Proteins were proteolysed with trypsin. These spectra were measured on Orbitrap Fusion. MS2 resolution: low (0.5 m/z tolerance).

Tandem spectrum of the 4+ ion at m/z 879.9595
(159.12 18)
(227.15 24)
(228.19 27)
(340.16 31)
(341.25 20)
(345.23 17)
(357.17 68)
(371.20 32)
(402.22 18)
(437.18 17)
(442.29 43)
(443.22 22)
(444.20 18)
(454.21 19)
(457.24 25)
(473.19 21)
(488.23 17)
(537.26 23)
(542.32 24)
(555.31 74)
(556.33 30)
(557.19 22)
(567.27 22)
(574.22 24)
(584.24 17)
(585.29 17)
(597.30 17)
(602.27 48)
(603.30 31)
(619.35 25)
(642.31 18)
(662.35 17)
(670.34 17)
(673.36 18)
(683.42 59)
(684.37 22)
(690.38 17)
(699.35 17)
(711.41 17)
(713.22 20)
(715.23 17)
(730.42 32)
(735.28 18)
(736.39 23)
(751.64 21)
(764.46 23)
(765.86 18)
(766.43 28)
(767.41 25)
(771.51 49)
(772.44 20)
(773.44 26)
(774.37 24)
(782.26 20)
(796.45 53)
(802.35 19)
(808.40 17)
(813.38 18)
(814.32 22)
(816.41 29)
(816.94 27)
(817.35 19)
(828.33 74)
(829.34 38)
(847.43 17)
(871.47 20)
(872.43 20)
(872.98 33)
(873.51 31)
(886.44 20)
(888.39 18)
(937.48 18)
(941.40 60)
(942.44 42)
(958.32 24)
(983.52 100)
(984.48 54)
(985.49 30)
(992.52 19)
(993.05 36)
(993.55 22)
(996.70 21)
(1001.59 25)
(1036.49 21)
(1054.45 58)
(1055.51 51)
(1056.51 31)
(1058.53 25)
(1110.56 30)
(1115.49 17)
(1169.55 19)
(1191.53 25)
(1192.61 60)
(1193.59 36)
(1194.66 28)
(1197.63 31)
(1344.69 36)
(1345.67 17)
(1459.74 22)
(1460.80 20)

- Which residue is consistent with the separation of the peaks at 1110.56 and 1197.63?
  They sit 87.07 apart, and that matches serine (S) (residue mass 87.03).

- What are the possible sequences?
  KSQEEPELINSM[+15.9949]LQELTADFSNSLLKPTPLK 0.99

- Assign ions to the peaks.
  340.16 y3-NH3, 357.17 y3, 473.19 b4, 537.26 y5-H2O, 555.31 y5, 556.33 y5 13C, 574.22 a5, 584.24 b5-H2O, 585.29 b5-NH3 or b10++, 602.27 b5, 683.42 y6, 684.37 y6 13C, 699.35 b6, 730.42 y13++, 765.86 y14++, 796.45 y7, 816.41 y15++, 828.33 b7, 829.34 b7 13C, 872.98 y16++, 937.48 y17++, 941.40 b8, 942.44 b8 13C, 996.70 y9, 1001.59 y18++, 1036.49 b9-H2O, 1054.45 b9, 1058.53 y19++ or y28+++, 1110.56 y10, 1197.63 y11, 1344.69 y12, 1345.67 y12 13C, 1459.74 y13, 1460.80 y13 13C

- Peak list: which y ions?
  y3, y5, y6, y7, y9, y10, y11, y12, y13, y14, y15, y16, y17 and y18.

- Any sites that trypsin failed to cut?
  The sequence shows 1: after K1.